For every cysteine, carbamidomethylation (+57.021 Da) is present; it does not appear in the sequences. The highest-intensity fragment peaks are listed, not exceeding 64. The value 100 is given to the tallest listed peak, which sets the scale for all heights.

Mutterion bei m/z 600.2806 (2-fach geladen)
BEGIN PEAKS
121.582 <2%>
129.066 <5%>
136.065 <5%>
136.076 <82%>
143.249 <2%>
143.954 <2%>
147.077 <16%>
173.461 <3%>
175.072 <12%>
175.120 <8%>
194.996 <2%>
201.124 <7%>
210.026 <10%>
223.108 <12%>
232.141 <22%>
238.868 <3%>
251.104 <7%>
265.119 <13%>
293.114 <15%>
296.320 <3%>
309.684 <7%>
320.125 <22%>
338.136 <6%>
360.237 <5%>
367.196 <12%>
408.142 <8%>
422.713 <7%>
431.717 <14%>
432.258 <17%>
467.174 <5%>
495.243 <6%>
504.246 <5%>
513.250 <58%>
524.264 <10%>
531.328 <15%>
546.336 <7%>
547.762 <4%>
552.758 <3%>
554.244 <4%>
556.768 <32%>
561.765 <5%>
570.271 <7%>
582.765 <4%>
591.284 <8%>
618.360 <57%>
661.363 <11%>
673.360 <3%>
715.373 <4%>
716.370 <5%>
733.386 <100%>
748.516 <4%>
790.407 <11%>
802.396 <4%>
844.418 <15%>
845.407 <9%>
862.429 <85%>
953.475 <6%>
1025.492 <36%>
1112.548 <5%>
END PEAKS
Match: SSYESDIVGSR [70%]
Precursor neutral mass: 1198.547 Da
Marked peaks:
ion	m/z
imm Y	136.076
a_2	147.077
b_2	175.072
y_1	175.120
SY-CO internal	223.108
SY internal	251.104
YE-CO internal	265.119
YE internal	293.114
b_3-H2O	320.125
b_3	338.136
y_7 2+	367.196
y_8-H2O 2+	422.713
y_8 2+	431.717
b_4	467.174
y_9-H2O 2+	504.246
y_9 2+	513.250
y_5	531.328
y_10-H2O 2+	547.762
y_10 2+	556.768
p-H2O 2+	591.284
y_7-H2O	715.373
y_7	733.386
y_8-H2O	844.418
y_8-NH3	845.407
y_8	862.429
y_9	1025.492

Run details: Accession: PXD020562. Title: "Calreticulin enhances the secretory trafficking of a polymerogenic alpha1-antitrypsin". The biological material was derived from Homo sapiens. Recorded for this sample: strain: Huh7.5; material: hepatoma cells; treatment: transfected with eYFP-ATZ; extract: GFP-Trap pull-down of eYFP-ATZ. The digestion used trypsin. Peptide fragmentation: HCD.